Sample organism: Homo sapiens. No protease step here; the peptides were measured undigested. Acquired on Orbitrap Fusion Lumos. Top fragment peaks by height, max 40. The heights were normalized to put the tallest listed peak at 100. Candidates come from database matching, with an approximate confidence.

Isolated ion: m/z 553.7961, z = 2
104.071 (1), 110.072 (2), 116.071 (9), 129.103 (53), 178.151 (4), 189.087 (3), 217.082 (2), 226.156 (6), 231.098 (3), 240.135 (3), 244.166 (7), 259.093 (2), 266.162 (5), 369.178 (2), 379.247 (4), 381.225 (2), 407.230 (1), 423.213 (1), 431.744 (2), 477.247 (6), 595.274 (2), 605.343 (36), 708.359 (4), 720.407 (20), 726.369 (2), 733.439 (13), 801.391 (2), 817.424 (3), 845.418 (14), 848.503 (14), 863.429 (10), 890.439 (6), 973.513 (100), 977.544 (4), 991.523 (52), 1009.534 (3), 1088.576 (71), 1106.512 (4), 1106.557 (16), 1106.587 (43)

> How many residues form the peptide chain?
Peptide length = 9 residues.

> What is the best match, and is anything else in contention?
{"EEKPEIHKP": "very strong, 99%"}

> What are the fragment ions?
| m/z | ion |
|---|---|
| 110.072 | immonium H |
| 116.071 | y1 |
| 226.156 | y2-H2O |
| 231.098 | a2 |
| 244.166 | y2 |
| 259.093 | b2 |
| 266.162 | int. HK |
| 369.178 | b3-H2O |
| 379.247 | int. IHK |
| 381.225 | y3 |
| 423.213 | b7-H2O++ |
| 477.247 | int. PEIH |
| 595.274 | b5-H2O |
| 605.343 | y5-H2O |
| 708.359 | b6-H2O |
| 720.407 | y6 |
| 726.369 | b6 |
| 845.418 | b7-H2O |
| 848.503 | y7 |
| 863.429 | b7 |
| 973.513 | b8-H2O |
| 977.544 | y8 |
| 991.523 | b8 |
| 1106.587 | precursor |

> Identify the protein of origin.
WD repeat and HMG-box DNA-binding protein 1 (WDHD1, O75717), residues 874 to 882.

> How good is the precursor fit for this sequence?
The calculated m/z is 553.7957, so the error is +0.8 ppm.

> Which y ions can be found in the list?
y1, y2, y3, y6, y7 and y8.

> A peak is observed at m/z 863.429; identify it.
Peak m/z 863.429 -> b7: the first 7 residues (EEKPEIH), charge 1+.